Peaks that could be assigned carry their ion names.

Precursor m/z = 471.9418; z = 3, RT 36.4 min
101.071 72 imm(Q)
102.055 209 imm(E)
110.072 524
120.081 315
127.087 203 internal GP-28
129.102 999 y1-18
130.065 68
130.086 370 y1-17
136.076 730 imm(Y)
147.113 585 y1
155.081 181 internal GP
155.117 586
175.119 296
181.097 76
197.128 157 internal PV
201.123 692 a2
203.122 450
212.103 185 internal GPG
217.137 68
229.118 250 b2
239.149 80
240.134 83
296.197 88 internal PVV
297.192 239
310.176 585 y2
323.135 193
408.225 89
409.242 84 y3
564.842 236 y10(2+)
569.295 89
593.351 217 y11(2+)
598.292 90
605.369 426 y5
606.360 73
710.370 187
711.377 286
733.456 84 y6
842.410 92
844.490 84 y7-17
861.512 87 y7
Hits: {"VEGPGIQKPVVYK": "99%"}
Mods: none | Elemental formula: C66H108N16O18 | Theoretical neutral mass: 1412.8028 Da | Precursor mass error: +0.6 ppm | Intensity explained: 63% | From protein: Transglutaminase-like domain-containing protein (DPMN_169876, A0A9D4DXB5) | Taxon: Dreissena polymorpha | Neutral mass: 1412.804 Da | Residues whose order the peaks leave open: V1-E2, P4-I6, P9-V10

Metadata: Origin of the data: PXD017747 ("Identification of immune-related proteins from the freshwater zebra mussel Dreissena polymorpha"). Origin (species): Dreissena polymorpha. The proteins underwent trypsin digestion. The experiment used Q Exactive HF as its mass spectrometer.